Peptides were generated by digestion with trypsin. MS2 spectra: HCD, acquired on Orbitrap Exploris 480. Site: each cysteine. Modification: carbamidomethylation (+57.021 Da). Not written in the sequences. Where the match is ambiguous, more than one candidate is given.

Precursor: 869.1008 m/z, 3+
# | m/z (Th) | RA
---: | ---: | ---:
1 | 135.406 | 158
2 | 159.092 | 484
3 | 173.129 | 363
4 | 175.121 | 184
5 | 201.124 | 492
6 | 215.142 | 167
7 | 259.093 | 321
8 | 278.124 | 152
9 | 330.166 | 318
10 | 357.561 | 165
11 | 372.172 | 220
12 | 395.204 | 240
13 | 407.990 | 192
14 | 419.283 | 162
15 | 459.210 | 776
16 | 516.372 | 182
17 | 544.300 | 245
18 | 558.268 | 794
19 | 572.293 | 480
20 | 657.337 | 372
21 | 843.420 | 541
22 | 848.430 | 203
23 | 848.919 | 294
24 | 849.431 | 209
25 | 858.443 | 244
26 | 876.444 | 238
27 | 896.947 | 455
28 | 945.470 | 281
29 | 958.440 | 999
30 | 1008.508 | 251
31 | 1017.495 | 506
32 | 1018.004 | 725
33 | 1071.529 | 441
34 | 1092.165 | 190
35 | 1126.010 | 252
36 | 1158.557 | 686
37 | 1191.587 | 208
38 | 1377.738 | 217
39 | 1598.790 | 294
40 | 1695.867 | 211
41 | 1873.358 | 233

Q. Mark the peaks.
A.
175.121 → y1
395.204 → y3
558.268 → y4
657.337 → y5
843.420 → y6
958.440 → y7
1071.529 → y8
1158.557 → y9
1598.790 → y13
848.430 → y14++
896.947 → y15++
1017.495 → y18++
201.124 → b2
330.166 → b3
459.210 → b4
572.293 → b5
1008.508 → y18-H2O++
173.129 → a2
544.300 → a5
259.093 → int(EE)
159.092 → immonium W
1018.004 → y18++ isotope

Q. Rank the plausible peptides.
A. SLEELPSGPPPETLSLDWVYGYR
ID confidence: 99%